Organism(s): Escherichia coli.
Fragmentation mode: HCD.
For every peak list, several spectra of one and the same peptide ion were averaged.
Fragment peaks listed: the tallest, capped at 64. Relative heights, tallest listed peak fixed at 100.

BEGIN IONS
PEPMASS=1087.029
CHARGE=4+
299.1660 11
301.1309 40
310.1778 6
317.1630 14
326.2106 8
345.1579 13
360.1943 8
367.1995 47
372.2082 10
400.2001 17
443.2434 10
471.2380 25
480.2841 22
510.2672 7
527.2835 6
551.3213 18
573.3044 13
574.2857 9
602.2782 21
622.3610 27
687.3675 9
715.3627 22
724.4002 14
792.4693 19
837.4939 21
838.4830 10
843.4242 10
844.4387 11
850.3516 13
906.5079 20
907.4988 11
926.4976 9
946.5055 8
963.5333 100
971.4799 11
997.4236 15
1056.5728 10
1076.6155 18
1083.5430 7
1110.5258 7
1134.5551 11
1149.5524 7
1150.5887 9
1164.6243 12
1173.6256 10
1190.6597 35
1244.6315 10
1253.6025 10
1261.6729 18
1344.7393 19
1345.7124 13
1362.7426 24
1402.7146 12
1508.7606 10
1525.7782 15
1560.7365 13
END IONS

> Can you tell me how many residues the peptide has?
Residues: 40.

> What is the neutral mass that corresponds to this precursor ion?
A neutral mass of 4344.087 Da follows from (m/z − 1.00728) × 4.

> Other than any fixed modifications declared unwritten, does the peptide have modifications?
No, none to report.

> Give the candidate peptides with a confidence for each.
GGWVAMLQQYFATAWIPHNDGTNNFYTANLGNGIAAIGYK 0.99

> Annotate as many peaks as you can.
301.1309: b3; 310.1778: y2; 367.1995: y3; 372.2082: a4; 400.2001: b4; 443.2434: a5; 471.2380: b5; 480.2841: y4; 551.3213: y5; 574.2857: a6; 602.2782: b6; 622.3610: y6; 687.3675: a7; 715.3627: b7; 792.4693: y8; 843.4242: b8; 844.4387: b8+i; 906.5079: y9; 907.4988: y9+i; 946.5055: y10-17; 963.5333: y10; 971.4799: b9; 1076.6155: y11; 1134.5551: b10; 1173.6256: y12-17; 1190.6597: y12; 1344.7393: y14-18; 1345.7124: y14-17; 1362.7426: y14